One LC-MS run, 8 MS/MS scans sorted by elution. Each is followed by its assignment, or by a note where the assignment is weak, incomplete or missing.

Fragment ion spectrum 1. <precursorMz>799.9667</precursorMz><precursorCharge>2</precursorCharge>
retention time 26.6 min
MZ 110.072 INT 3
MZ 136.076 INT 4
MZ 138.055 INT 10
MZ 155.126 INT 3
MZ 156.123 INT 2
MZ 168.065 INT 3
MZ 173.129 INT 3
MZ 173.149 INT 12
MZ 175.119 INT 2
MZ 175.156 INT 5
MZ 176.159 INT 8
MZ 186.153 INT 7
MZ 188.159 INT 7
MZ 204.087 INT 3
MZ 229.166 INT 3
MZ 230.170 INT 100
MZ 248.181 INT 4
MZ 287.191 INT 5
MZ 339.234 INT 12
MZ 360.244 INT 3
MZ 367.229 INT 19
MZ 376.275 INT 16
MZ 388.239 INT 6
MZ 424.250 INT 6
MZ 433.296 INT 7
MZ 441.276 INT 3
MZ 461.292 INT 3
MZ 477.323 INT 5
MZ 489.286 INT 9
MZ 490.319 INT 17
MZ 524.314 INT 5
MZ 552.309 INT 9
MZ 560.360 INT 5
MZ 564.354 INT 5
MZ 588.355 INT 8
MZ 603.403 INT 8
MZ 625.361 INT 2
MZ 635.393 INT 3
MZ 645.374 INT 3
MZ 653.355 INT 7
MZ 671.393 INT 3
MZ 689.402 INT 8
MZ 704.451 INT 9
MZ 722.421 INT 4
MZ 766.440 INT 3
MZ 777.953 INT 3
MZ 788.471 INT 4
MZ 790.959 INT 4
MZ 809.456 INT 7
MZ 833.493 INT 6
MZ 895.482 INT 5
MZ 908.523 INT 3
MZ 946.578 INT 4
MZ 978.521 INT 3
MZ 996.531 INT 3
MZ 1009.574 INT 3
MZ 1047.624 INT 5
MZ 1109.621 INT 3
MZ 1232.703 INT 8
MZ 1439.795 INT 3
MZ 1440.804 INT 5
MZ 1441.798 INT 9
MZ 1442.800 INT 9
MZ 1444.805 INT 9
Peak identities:
376.275  y1+ +K[TMT6plex]
433.296  y2+ +G
490.319  y3+ +G
603.403  y4+ +L
704.451  y5+ +T
833.493  y6+ +E
946.578  y7+ +L
1047.624  y8+ +T
524.314  y8++
1232.703  y10+ +GQ
367.229  b1+ +[TMT6plex]-H
424.250  b2+ +G
552.309  b3+ +Q
653.355  b4+ +T
766.440  b5+ +L
895.482  b6+ +E
996.531  b7+ +T
1109.621  b8+ +L
978.521  b7-H2O+
339.234  a1+
625.361  a4+
790.959  parent-H2O++
110.072  imm. H
230.170  cleaved tag
Putative peptide: [TMT6plex]-HGQTLETLGGK[TMT6plex]
P(correct): 99%
Modified residues: a TMT 6/10/11-plex tag on the N-terminus and a TMT 6/10/11-plex tag on K11 | Chemical formula: C64[13C]8H121N17[15N]2O21 | Species: Homo sapiens | Order taken from the database: none

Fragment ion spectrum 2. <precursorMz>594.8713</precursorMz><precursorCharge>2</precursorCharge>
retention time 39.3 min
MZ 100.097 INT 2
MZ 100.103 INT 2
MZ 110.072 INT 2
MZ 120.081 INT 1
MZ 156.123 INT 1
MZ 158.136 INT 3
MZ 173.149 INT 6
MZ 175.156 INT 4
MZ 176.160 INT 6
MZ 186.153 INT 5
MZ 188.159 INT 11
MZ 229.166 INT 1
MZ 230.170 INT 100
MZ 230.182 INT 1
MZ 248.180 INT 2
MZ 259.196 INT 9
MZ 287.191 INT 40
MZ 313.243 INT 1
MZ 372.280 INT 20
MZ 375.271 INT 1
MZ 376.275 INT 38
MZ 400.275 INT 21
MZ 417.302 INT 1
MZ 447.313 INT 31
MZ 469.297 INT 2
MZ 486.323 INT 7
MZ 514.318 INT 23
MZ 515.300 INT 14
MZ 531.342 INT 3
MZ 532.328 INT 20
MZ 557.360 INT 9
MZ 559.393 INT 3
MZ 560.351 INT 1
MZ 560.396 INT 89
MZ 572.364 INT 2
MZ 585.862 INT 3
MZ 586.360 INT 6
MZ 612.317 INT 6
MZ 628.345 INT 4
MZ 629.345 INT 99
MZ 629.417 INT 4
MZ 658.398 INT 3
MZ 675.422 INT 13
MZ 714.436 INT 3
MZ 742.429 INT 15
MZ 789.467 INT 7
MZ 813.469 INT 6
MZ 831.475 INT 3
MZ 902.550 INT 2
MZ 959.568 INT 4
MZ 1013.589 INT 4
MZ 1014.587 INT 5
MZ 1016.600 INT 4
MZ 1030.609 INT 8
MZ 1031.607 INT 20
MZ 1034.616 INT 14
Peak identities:
376.275  y1+ +K[TMT6plex]
447.313  y2+ +A
560.396  y3+ +L
675.422  y4+ +N[Deamidated]
789.467  y5+ +N
902.550  y6+ +L
287.191  b1+ +[TMT6plex]-G
400.275  b2+ +L
514.318  b3+ +N
629.345  b4+ +N[Deamidated]
742.429  b5+ +L
813.469  b6+ +A
658.398  y4-NH3+
612.317  b4-NH3+
259.196  a1+
372.280  a2+
486.323  a3+
714.436  a5+
585.862  parent-H2O++
586.360  parent-NH3++
230.170  cleaved tag
Putative peptide: [TMT6plex]-GLNN[Deamidated]LAK[TMT6plex]
P(correct): 99%
Modified residues: a TMT 6/10/11-plex tag on the N-terminus, deamidation on N4 and a TMT 6/10/11-plex tag on K7 | Chemical formula: C47[13C]8H95N11[15N]2O15 | Species: Homo sapiens | Order taken from the database: none

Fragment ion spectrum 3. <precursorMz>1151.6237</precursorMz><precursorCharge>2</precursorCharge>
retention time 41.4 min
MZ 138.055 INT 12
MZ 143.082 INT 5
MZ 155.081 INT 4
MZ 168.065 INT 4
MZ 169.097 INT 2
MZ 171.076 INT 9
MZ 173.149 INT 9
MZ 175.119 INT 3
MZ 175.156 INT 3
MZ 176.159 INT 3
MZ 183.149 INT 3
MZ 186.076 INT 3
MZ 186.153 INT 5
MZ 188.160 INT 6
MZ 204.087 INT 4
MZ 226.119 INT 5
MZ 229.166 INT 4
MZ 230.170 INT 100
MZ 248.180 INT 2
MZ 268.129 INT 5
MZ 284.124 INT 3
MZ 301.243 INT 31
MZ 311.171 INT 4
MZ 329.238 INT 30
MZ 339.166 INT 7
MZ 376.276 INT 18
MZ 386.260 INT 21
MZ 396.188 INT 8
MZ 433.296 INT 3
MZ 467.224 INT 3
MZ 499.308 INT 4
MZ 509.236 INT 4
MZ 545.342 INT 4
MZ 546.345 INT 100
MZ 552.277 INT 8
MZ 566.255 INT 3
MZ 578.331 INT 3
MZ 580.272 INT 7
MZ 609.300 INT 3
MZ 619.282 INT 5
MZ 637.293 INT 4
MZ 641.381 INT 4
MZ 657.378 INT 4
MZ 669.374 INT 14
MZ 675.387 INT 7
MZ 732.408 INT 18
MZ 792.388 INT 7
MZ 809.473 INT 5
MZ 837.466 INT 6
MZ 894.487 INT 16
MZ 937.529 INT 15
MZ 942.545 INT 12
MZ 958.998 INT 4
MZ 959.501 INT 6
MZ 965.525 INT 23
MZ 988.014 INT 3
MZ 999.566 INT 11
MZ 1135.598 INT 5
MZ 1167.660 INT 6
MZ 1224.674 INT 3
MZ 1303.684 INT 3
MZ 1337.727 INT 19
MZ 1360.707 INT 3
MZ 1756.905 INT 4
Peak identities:
376.276  y1+ +K[TMT6plex]
433.296  y2+ +G
546.345  y3+ +P[Oxidation]
675.387  y4+ +E
732.408  y5+ +G
942.545  y7+ +PL
999.566  y8+ +G
1167.660  y10+ +PA
1224.674  y11+ +G
1337.727  y12+ +P[Oxidation]
958.998  y19++
329.238  b1+ +[TMT6plex]-V
386.260  b2+ +G
499.308  b3+ +P[Oxidation]
669.374  b5+ +P[Oxidation]G
837.466  b7+ +PA
894.487  b8+ +G
965.525  b9+ +A
1135.598  b11+ +P[Oxidation]G
1303.684  b13+ +PA
1360.707  b14+ +G
1756.905  b18+
657.378  y4-H2O+
301.243  a1+
641.381  a5+
809.473  a7+
937.529  a9+
143.082  internal GP[Oxidation]-CO
155.081  internal GP
169.097  internal PA
171.076  internal GP[Oxidation]
226.119  internal GPA
268.129  internal P[Oxidation]GP
284.124  internal GP[Oxidation]P[Oxidation]
339.166  internal P[Oxidation]GPA
396.188  internal P[Oxidation]GPAG
467.224  internal P[Oxidation]GPAGA
509.236  internal P[Oxidation]P[Oxidation]GPAG
230.170  cleaved tag
959.501  y19++ 13C
Putative peptide: [TMT6plex]-VGP[Oxidation]P[Oxidation]GPAGAP[Oxidation]GPAGPLGEP[Oxidation]GK[TMT6plex]
P(correct): 75%

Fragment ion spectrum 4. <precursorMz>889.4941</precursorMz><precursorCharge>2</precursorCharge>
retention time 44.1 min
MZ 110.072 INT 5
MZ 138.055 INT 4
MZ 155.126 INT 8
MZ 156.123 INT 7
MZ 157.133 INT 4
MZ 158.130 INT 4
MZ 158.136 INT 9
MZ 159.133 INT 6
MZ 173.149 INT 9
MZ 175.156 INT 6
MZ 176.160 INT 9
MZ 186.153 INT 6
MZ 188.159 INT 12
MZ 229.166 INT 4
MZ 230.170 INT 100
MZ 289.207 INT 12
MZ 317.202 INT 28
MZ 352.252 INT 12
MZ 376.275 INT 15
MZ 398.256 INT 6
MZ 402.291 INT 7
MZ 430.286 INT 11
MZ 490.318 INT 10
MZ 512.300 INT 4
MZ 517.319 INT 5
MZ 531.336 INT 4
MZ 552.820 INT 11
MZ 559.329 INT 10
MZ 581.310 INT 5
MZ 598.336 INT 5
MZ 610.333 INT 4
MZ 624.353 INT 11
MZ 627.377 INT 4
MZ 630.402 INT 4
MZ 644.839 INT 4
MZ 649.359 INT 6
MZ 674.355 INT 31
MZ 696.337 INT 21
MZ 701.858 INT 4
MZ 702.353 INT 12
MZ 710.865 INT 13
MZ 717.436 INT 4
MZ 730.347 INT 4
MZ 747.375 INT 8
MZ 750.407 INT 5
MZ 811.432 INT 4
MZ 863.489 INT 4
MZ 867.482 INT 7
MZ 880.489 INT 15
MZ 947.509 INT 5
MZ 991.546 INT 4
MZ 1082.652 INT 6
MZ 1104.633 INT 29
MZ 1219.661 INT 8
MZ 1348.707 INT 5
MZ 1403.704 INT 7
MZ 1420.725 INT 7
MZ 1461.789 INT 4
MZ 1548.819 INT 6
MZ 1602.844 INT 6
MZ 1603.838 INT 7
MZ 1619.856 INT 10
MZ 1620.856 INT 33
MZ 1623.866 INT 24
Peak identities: no assignments
Putative peptide: no reliable match

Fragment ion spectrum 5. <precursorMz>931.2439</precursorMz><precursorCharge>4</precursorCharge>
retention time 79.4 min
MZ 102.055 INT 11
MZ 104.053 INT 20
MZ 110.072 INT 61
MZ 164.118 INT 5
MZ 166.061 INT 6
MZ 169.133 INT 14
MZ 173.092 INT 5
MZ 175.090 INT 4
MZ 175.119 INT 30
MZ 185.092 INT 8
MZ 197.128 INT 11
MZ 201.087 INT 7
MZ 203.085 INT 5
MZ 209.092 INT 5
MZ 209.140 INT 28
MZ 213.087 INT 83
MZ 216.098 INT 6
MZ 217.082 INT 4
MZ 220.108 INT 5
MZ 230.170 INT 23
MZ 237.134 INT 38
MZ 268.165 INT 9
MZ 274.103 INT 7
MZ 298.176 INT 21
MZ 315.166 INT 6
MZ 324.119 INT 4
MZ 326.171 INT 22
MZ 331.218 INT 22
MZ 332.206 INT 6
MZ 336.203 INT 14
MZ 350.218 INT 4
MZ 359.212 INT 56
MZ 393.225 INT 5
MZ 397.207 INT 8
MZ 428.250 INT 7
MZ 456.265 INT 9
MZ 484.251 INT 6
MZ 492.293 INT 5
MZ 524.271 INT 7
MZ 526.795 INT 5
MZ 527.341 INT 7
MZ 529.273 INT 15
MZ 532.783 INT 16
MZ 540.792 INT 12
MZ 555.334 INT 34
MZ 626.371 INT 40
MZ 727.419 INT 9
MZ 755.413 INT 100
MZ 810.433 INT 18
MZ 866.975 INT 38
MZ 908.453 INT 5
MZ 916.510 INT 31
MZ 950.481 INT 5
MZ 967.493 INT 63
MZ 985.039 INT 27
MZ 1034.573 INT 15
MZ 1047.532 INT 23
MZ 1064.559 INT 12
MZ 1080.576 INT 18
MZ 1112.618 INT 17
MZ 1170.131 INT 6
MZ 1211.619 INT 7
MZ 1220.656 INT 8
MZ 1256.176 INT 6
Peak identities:
175.119  y1+ +R
529.273  y4+ +PQE
1064.559  y9+
532.783  y9++
810.433  y14++
866.975  y15++ +I
916.510  y16++ +V
985.039  y17++ +H
1034.573  y18++ +V
1112.618  y20++ +GV
1170.131  y21++ +N[Deamidated]
1220.656  y22++ +T
1256.176  y23++ +A
359.212  b1+ +[TMT6plex]-E
456.265  b2+ +P
555.334  b3+ +V
626.371  b4+ +A
755.413  b5+ +E
967.493  b7+ +PD
1080.576  b8+ +I
1211.619  b9+ +M
950.481  y8-NH3+
1047.532  y9-NH3+
524.271  y9-NH3++
331.218  a1+
527.341  a3+
727.419  a5+
169.133  internal PV-CO
173.092  internal AT
175.090  internal MA-CO
185.092  internal PD-CO
197.128  internal PV
201.087  internal AE
203.085  internal MA
209.140  internal VH-CO
213.087  internal PD
216.098  internal TN
217.082  internal TN[Deamidated]
237.134  internal VH
268.165  internal PVA
274.103  internal TN[Deamidated]G
315.166  internal TNV
326.171  internal PDI
336.203  internal VVH
350.218  internal HVI
393.225  internal GVVH
397.207  internal PVAE
428.250  internal VITN
102.055  imm. E
104.053  imm. M
110.072  imm. H
230.170  cleaved tag
Putative peptide: [TMT6plex]-EPVAEPDIMATN[Deamidated]GVVHVITNVLQPPANRPQER
P(correct): 98%
Modified residues: a TMT 6/10/11-plex tag on the N-terminus and deamidation on N12 | Chemical formula: C159[13C]4H266N45[15N]O51S | Species: Homo sapiens | Order taken from the database: P6-D7, G13-V14, T19-Q23, P24-R28, P29-E31

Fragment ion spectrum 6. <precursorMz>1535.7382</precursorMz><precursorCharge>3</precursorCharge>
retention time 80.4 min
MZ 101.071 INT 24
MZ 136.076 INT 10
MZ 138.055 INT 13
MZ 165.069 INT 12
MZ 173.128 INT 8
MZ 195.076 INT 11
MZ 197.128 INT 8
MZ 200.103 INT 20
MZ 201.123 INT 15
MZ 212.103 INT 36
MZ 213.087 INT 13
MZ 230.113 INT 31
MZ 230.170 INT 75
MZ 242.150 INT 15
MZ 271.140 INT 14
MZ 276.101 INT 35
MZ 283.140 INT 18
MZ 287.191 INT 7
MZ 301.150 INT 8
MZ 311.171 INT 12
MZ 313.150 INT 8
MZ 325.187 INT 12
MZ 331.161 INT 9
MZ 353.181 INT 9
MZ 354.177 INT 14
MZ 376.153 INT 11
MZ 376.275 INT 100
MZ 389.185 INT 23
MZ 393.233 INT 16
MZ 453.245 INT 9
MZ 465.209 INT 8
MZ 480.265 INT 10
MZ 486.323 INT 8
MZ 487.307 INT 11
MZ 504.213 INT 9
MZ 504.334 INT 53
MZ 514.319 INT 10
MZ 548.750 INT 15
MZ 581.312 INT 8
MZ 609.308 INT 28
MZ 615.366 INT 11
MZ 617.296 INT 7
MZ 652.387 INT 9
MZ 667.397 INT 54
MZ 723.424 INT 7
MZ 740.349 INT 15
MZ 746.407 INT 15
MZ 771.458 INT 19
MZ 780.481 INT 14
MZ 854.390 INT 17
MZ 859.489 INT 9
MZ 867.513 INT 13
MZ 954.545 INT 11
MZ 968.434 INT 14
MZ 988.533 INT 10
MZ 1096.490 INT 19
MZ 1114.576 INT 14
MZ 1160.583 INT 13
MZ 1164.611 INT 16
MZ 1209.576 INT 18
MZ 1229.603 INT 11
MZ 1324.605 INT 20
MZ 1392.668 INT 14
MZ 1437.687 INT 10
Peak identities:
376.275  y1+ +K[TMT6plex]
504.334  y2+ +Q
667.397  y3+ +Y
780.481  y4+ +L
867.513  y5+ +S
954.545  y6+ +S
1114.576  y7+ +C[Carbamidomethyl]
1229.603  y8+ +D
1392.668  y9+ +Y
393.233  b1+ +[TMT6plex]-Y
480.265  b2+ +S
609.308  b3+ +E
740.349  b4+ +M
854.390  b5+ +N
968.434  b6+ +N
1096.490  b7+ +Q
1209.576  b8+ +I
1324.605  b9+ +D
1437.687  b10+ +I
486.323  y2-H2O+
487.307  y2-NH3+
581.312  a3+
173.128  internal TV-CO
200.103  internal QA
201.123  internal TV
212.103  internal QT-H2O
230.113  internal QT
242.150  internal QI
271.140  internal QAA
276.101  internal M[Oxidation]Q
283.140  internal AQT-H2O
301.150  internal AQT
313.150  internal TQT-H2O
331.161  internal TQT
376.153  internal DIM[Oxidation]
389.185  internal IM[Oxidation]Q
504.213  internal DIM[Oxidation]Q
101.071  imm. Q
136.076  imm. Y
230.170  cleaved tag
Putative peptide: [TMT6plex]-YSEMNNQIDIM[Oxidation]QLQAAQTVTQTSADAIYDC[Carbamidomethyl]SSLYQK[TMT6plex] isolated at M+2
P(correct): 65%
Other possibilities: [TMT6plex]-YSEMNNQIDIM[Oxidation]QLQ[Deamidated]AAQTVTQTSADAIYDC[Carbamidomethyl]SSLYQK[TMT6plex] isolated at M+1 (10%); [TMT6plex]-YSEMNNQIDIM[Oxidation]QLQAAQTVTQ[Deamidated]TSADAIYDC[Carbamidomethyl]SSLYQK[TMT6plex] isolated at M+1 (10%); [TMT6plex]-YSEMNNQIDIM[Oxidation]QLQAAQ[Deamidated]TVTQTSADAIYDC[Carbamidomethyl]SSLYQK[TMT6plex] isolated at M+1 (10%)
The 1 Da shift has two readings: isotope or deamidation.
Species: Homo sapiens

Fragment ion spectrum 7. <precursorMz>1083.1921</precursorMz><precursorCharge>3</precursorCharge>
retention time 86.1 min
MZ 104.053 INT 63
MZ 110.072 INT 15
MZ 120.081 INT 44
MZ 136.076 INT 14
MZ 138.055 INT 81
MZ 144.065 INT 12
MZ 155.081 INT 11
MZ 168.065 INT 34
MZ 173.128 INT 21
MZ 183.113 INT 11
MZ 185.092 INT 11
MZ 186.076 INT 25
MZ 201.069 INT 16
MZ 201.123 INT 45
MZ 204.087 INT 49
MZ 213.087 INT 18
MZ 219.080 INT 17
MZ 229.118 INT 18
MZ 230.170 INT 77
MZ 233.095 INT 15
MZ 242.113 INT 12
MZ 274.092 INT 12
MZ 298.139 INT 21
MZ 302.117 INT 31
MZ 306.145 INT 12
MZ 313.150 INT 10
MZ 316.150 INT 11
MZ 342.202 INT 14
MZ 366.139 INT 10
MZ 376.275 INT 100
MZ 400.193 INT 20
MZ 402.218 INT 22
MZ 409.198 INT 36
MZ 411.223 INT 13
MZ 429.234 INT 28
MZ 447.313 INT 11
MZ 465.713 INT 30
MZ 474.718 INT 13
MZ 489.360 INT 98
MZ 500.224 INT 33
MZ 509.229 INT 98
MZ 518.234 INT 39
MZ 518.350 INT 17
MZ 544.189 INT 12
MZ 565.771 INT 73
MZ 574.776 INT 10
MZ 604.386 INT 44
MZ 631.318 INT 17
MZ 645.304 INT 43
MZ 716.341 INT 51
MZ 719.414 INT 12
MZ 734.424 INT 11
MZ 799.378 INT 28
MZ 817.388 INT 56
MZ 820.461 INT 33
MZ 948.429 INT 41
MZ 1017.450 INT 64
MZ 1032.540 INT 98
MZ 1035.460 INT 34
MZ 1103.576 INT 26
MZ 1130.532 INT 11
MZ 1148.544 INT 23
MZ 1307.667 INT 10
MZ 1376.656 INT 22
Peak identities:
376.275  y1+ +K[TMT6plex]
489.360  y2+ +L
604.386  y3+ +D
719.414  y4+ +D
820.461  y5+ +T
1032.540  y7+ +PD
1103.576  y8+ +A
1307.667  y10+ +GF
402.218  b2+ +[TMT6plex]-GD
645.304  b4+ +QD
716.341  b5+ +A
817.388  b6+ +T
948.429  b7+ +M
1035.460  b8+ +S
1148.544  b9+ +I
1376.656  b11+ +LD
799.378  b6-H2O+
1017.450  b8-H2O+
1130.532  b9-H2O+
173.128  internal SI-CO
183.113  internal SI-H2O
185.092  internal PD-CO
201.069  internal MS-H2O
201.123  internal SI
213.087  internal PD
219.080  internal MS
229.118  internal LD
233.095  internal TM
298.139  internal DIS-H2O
306.145  internal TGF
316.150  internal DIS
342.202  internal ILD
429.234  internal SILD
544.189  internal PDTDD
104.053  imm. M
120.081  imm. F
230.170  cleaved tag
Putative peptide: [TMT6plex]-GDQDATMSILDISMMTGFAPDTDDLK[TMT6plex] isolated at M+1
P(correct): 99%
Modified residues: a TMT 6/10/11-plex tag on the N-terminus and a TMT 6/10/11-plex tag on K26 | Chemical formula: C132[13C]8H226N30[15N]2O49S3 | Species: Homo sapiens | Order taken from the database: G1-D2, Q3-D4, L10-D11, I12-T16, G17-F18, P20-D21

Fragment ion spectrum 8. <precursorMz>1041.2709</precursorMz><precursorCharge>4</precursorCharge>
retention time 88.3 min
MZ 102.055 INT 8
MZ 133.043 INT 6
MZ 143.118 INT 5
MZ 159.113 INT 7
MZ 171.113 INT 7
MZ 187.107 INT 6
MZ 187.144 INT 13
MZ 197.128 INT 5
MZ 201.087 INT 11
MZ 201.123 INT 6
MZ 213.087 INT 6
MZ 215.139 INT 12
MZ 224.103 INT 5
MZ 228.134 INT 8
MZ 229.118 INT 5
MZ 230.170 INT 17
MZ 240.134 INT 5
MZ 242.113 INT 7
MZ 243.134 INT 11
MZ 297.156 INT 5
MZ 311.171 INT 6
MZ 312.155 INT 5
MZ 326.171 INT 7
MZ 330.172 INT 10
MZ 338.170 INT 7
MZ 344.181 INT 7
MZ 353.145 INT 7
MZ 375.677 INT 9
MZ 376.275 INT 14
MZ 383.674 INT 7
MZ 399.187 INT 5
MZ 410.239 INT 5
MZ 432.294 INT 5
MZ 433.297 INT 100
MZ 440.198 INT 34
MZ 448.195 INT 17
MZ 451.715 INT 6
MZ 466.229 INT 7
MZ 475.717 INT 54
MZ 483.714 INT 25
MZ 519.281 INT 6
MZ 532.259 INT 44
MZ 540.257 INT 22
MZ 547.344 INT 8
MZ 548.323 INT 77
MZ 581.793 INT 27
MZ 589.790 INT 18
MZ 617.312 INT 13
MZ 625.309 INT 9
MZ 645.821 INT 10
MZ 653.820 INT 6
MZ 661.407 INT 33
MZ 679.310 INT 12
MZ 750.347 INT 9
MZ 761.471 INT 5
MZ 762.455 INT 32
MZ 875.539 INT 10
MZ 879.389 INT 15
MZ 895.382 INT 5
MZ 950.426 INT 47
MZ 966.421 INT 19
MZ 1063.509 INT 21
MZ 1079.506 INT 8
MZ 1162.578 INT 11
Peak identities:
376.275  y1+ +K[TMT6plex]
433.297  y2+ +G
548.323  y3+ +N[Deamidated]
661.407  y4+ +I
762.455  y5+ +T
875.539  y6+ +L
895.382  b6+
966.421  b7+ +A
1079.506  b8+ +I
228.134  internal VAG
326.171  internal ETL-H2O
344.181  internal ETL
102.055  imm. E
133.043  imm. C(cam)
230.170  cleaved tag
Putative peptide: [TMT6plex]-SAM[Oxidation]C[Carbamidomethyl]AEAIVAGLSVETLEGTTLEVGC[Carbamidomethyl]SGDMLTIN[Deamidated]GK[TMT6plex] isolated at M+2
P(correct): 55%
Other possibilities: [TMT6plex]-SAMC[Carbamidomethyl]AEAIVAGLSVETLEGTTLEVGC[Carbamidomethyl]SGDM[Oxidation]LTINGK[TMT6plex] isolated at M+3 (35%)
Species: Homo sapiens

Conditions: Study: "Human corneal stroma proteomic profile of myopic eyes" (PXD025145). The sample was taken from Homo sapiens. Lenticule stroma pooled, SDT lysis, FASP trypsin digestion, TMT labelling (6 channels), high-pH reversed-phase fractionation; nano-LC C18, Q Exactive positive mode, data-dependent top-10 HCD. Sample details: run type: fraction series; material: corneal stroma tissue (surgical lenticule); clinical group: myopia; tmt channels: low myopia (3 pools) and high myopia (3 pools); fraction: fraction 8. The enzyme used for digestion was trypsin. Setup: Q Exactive, HCD.